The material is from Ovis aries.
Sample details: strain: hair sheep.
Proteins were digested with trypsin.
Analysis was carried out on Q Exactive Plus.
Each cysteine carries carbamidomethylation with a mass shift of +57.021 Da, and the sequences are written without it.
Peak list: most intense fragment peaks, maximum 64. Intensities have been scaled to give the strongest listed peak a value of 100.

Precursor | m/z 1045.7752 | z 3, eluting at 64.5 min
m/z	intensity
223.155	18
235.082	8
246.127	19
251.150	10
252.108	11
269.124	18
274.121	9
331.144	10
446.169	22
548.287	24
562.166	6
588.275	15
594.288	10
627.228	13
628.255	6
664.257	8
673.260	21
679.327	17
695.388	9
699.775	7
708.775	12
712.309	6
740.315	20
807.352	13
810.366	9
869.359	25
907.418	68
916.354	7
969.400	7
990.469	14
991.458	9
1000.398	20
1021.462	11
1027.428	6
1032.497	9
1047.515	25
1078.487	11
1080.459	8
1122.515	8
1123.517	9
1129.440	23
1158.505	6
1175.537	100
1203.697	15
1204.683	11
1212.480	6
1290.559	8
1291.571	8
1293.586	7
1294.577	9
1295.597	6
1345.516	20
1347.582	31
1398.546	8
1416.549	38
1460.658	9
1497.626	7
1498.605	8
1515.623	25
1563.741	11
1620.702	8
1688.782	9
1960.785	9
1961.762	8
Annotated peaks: 548.29 = y4+, 679.33 = y5+ +M, 810.37 = y6+ +M, 907.42 = y7+ +P, 1021.46 = y8+ +N, 1078.49 = y9+ +G, 1175.54 = y10+ +P, 588.28 = y10++, 1290.56 = y11+ +D, 1347.58 = y12+ +G, 1460.66 = y13+ +L, 1620.70 = y14+ +C, 627.23 = b6+, 740.32 = b7+ +L, 869.36 = b8+ +E, 1000.40 = b9+ +M, 1129.44 = b10+ +E, 1345.52 = b12+ +TD, 673.26 = b12++, 1416.55 = b13+ +A, 708.78 = b13++, 1515.62 = b14+ +V, 1960.79 = b18+, 1158.51 = y10-NH3+, 1212.48 = b11-H2O+, 664.26 = b12-H2O++, 1398.55 = b13-H2O+, 699.78 = b13-H2O++, 1498.61 = b14-NH3+, 223.16 = internal HL-CO, 246.13 = internal CL-CO, 251.15 = internal HL, 252.11 = internal NH, 269.12 = internal PGN, 274.12 = internal CL, 331.14 = internal AVC, 446.17 = internal DAVC, 628.26 = internal PGNPMM, 1291.57 = y11+ M+1
Assignment: TGCGNHLEMETDAVCLGDPGNPMMCQLK
Estimated confidence: 0.99
Not ruled out: n/a
Modifications: only the fixed ones | Calculated mass: 3134.3058 Da | Precursor mass error: -0.6 ppm | Explained intensity: 75% | Taxon: Ovis aries | Order not fixed by the main ion series: T1-H6, T11-D12, C25-K28